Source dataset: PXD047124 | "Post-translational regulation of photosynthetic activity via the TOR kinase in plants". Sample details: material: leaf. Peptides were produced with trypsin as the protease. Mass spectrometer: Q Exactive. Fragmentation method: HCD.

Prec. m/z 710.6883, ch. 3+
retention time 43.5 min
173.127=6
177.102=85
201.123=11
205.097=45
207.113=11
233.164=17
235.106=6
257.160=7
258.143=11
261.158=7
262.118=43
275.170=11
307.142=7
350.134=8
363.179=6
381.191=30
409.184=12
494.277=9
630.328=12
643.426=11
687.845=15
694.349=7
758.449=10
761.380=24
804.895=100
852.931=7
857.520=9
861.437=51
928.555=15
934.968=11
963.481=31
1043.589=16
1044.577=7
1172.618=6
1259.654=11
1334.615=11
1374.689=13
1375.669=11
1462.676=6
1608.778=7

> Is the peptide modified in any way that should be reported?
Negative.

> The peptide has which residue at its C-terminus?
Lysine, written K.

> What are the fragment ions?
173.127 [IS-CO internal], 177.102 [a2+], 201.123 [IS internal], 205.097 [b2+], 207.113 [SF-CO internal], 233.164 [FI-CO internal], 235.106 [SF internal], 257.160 [y2-H2O+], 258.143 [y2-NH3+], 261.158 [FI internal], 262.118 [b3+], 275.170 [y2+], 350.134 [SFD internal], 381.191 [a4+], 409.184 [b4+], 630.328 [y11++], 643.426 [y5+], 687.845 [y12++], 758.449 [y6+], 761.380 [y13++], 804.895 [y14++], 852.931 [y15-NH3++], 857.520 [y7+], 861.437 [y15++], 928.555 [y8+], 934.968 [y16++], 963.481 [y17++], 1043.589 [y9+], 1172.618 [y10+], 1259.654 [y11+], 1374.689 [y12+], 1608.778 [y14+]

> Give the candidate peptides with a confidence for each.
GFGFISFDSEDAVDRVLQK
Confidence in the match: secure

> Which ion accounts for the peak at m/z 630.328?
The ion y11++ accounts for m/z 630.328: the last 11 residues (SEDAVDRVLQK), charge 2+.

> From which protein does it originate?
Heterogeneous nuclear ribonucleoprotein 1-like (LOC104215605, A0A1U7VBL5, Nicotiana sylvestris), residues 151 to 169; number of other genes with the same peptide: 1.